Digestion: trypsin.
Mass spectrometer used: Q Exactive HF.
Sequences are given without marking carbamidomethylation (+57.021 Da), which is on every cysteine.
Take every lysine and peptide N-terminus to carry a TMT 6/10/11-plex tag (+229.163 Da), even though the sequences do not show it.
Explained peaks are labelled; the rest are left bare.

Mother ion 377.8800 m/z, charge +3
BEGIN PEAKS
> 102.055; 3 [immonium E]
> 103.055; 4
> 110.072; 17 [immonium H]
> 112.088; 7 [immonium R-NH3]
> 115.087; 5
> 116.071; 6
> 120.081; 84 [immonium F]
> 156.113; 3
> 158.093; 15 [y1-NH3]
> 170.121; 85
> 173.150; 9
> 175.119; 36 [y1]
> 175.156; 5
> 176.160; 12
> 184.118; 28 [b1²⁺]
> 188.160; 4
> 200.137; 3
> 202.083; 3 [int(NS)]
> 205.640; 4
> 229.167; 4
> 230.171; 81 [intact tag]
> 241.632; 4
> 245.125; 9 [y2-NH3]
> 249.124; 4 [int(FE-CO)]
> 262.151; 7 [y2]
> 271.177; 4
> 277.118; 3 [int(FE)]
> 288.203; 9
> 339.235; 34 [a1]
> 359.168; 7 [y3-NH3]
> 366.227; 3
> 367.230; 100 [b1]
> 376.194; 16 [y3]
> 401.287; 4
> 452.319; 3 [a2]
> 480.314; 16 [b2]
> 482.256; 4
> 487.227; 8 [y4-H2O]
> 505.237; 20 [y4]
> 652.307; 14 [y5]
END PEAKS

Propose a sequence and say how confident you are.
HLFENSR
How sure: probable

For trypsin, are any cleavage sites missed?
There are none.

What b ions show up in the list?
b1 and b2.